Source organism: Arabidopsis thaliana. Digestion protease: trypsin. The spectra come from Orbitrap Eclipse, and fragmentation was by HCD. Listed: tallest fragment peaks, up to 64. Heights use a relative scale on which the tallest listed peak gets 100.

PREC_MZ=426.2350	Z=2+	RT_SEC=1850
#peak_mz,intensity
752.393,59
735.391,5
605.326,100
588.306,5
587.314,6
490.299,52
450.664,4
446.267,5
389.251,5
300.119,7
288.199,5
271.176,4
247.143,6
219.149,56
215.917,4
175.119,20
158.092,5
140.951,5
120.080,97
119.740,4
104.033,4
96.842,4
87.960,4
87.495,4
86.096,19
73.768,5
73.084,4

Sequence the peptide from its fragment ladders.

The neutral mass calculated from the precursor m/z 426.2350 and charge 2+ is 850.455 Da.

y series read C-terminus first; origin at water plus a proton (19.018):
y1 175.119: +156.101 = R
y2 288.199: +113.080 = L/I
y3 389.251: +101.052 = T
y4 490.299: +101.048 = T
y5 605.326: +115.027 = D
y6 752.393: +147.067 = F
Remaining mass between the last y ion and MH+: 99.07 = V

The peptide assignment is VFDTTLR, for which the calculated mass is 850.455 Da. The steps do not tell L from I, so the letters chosen there are not shown by the ladders.

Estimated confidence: high
Identified fragments: 86.096: immonium L/I; 120.080: immonium F; 158.092: y1-NH3; 175.119: y1; 219.149: a2; 247.143: b2; 271.176: y2-NH3; 288.199: y2; 389.251: y3; 490.299: y4; 587.314: y5-H2O; 605.326: y5; 752.393: y6